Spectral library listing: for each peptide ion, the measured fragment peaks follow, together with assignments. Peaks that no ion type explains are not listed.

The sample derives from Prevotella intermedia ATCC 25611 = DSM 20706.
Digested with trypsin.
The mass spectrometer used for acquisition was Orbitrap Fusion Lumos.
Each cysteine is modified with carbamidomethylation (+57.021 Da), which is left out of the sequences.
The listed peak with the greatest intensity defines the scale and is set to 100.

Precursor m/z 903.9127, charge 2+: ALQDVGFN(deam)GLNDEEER
120.08	3	F immonium
157.13	16	a2
175.12	11	y1
185.13	14	b2
215.10	4	internal DV
216.10	2	internal QD-CO
242.15	6	internal LQ
244.09	36	internal QD
272.12	3	internal DVG
286.14	6	internal N(deam)GL
304.16	13	y2
313.19	11	b3
343.16	13	internal QDV
357.18	10	internal LQD
400.18	3	internal QDVG
410.20	2	b4-H2O
411.19	2	b4-NH3
428.21	30	b4
433.20	7	y3
456.24	3	internal LQDV
499.29	8	a5
509.27	2	b5-H2O
527.28	5	b5
544.24	2	y4-H2O
562.25	18	y4
584.31	3	b6
612.27	2	y10^2
677.27	5	y5
774.29	3	y6-NH3
791.32	12	y6
802.85	4	y14-H2O^2
961.42	72	y8
1058.44	6	y9-H2O
1059.43	9	y9-NH3
1076.45	62	y9
1206.50	2	y10-NH3
1223.52	25	y10
1262.53	5	y11-H2O
1263.52	6	y11-NH3
1280.54	100	y11
1379.61	20	y12
1494.63	19	y13
1605.67	3	y14-NH3
Confidence in the match: 99%

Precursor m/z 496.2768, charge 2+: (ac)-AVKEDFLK
84.08	26	K-NH3 immonium
86.06	11	a1
86.10	32	L/I immonium
120.08	15	F immonium
129.10	59	y1-H2O
130.09	40	y1-NH3
147.11	73	y1
185.13	34	a2
195.11	58	b2-H2O
213.12	4	b2
260.20	17	y2
263.10	3	internal DF
323.21	13	b3-H2O
373.17	5	internal KED
381.71	8	y6-NH3^2
390.22	8	y6^2
392.15	12	internal EDF
407.27	25	y3
439.75	5	y7^2
452.25	9	b4-H2O
487.27	69	precursor-H2O^2
520.24	9	internal KEDF
522.29	21	y4
567.28	33	b5-H2O
585.29	6	b5
633.33	23	y5-H2O
651.34	66	y5
714.35	13	b6-H2O
732.36	7	b6
761.41	7	y6-H2O
779.43	100	y6
878.50	7	y7
Confidence in the match: 90%